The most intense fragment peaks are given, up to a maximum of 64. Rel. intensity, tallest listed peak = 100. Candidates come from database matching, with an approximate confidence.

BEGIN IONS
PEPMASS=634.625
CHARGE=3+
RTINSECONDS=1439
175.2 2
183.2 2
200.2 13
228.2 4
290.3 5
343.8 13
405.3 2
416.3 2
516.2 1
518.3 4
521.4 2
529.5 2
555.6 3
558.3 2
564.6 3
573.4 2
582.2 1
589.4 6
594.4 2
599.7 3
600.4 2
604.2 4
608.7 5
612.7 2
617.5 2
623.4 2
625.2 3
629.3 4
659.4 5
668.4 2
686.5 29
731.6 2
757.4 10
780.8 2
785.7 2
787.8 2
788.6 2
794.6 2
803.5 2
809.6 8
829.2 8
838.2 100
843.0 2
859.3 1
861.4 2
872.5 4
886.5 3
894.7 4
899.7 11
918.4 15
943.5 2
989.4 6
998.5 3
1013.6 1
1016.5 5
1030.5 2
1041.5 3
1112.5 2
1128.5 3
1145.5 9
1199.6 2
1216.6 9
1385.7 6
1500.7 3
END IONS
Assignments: 175.2 y1, 200.2 a2, 228.2 b2, 290.3 y2, 343.8 y6++, 405.3 y3, 518.3 y4, 573.4 b12++, 589.4 y5, 686.5 y6, 757.4 y7, 809.6 y16++, 838.2 y17++, 872.5 y8, 886.5 b9, 894.7 y18++, 943.5 b10, 998.5 y10-H2O, 1016.5 y10, 1030.5 b11, 1128.5 b12-NH3, 1145.5 b12, 1199.6 b13-NH3, 1216.6 b13
Matches:
#1 NLGGGRESDGSDAPAIDDR	confident, 99%
Mods: none
Calculated mass: 1900.8511 Da
Backbone bonds with an ion: 13 of 18
Observed mass: 1900.853 Da
Stretches of unproven order: G4-D9

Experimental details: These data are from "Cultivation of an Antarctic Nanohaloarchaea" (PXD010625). Experimental condition: run type: fraction series; organism: Candidatus Nanohaloarchaeum antarcticus with Halorubrum lacusprofundi (enrichment co-culture); material: cells (whole cell protein extract); extract: SDS-PAGE gel slice, in-gel trypsin digest; fraction: gel slice 52-95 kDa. The digesting enzyme was trypsin. What were the spectra measured on? Orbitrap Fusion Lumos. Fragment m/z values are accurate only to about 0.5.